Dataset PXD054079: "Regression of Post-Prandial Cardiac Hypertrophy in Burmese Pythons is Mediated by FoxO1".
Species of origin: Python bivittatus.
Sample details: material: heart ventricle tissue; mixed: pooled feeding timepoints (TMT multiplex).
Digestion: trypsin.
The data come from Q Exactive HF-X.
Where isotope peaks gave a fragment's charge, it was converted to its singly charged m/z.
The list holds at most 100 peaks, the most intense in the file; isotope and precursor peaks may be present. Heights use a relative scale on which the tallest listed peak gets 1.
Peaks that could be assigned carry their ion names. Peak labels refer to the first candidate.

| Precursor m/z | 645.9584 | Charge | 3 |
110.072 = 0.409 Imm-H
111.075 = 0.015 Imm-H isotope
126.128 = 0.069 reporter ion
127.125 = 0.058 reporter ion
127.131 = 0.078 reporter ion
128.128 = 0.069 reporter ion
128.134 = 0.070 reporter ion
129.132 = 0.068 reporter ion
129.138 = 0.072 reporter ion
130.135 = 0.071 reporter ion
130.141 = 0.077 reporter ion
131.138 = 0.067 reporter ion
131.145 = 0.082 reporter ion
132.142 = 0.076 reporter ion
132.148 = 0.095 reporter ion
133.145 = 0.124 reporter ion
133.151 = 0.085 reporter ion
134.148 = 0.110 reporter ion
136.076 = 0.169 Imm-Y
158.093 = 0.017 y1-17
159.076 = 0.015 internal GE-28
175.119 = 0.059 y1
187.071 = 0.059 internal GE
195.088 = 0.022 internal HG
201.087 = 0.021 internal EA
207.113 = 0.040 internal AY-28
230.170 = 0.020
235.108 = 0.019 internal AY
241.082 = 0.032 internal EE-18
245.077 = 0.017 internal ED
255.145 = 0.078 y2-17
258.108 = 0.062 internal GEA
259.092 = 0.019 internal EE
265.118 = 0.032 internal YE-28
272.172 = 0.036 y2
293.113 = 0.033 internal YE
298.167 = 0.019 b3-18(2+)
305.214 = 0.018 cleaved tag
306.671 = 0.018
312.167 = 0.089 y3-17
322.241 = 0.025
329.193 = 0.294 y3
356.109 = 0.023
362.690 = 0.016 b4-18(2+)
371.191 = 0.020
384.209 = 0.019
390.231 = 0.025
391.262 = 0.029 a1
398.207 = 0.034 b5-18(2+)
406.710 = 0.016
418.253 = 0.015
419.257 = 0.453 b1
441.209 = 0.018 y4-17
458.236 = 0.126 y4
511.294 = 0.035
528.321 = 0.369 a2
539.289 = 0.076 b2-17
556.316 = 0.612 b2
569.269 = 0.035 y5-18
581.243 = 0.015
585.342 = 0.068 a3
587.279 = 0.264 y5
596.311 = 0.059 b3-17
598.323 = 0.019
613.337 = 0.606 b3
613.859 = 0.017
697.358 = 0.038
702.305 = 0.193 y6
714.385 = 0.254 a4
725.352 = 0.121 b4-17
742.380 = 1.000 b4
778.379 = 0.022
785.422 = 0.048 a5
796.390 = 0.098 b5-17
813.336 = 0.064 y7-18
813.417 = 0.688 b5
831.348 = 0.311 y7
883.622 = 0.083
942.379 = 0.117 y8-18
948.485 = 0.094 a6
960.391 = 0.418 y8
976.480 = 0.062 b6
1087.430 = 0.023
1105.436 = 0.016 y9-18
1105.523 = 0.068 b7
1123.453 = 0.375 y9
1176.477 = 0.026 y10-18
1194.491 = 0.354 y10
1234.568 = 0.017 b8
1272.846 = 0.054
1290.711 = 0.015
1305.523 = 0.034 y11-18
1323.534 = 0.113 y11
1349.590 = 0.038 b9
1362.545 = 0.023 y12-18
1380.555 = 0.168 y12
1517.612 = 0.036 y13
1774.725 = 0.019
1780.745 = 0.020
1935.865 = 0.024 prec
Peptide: (tmtpro)-NHGEAYEEDEEGPR 99%
Mods: a TMTpro tag on the N-terminus; Precursor error: -1.7 ppm; Matched intensity: 95%; Source protein: DnaJ homolog subfamily A member 4 (DNAJA4, A0A9F2RAY5); Location: 420-433; Protein's organism: Python bivittatus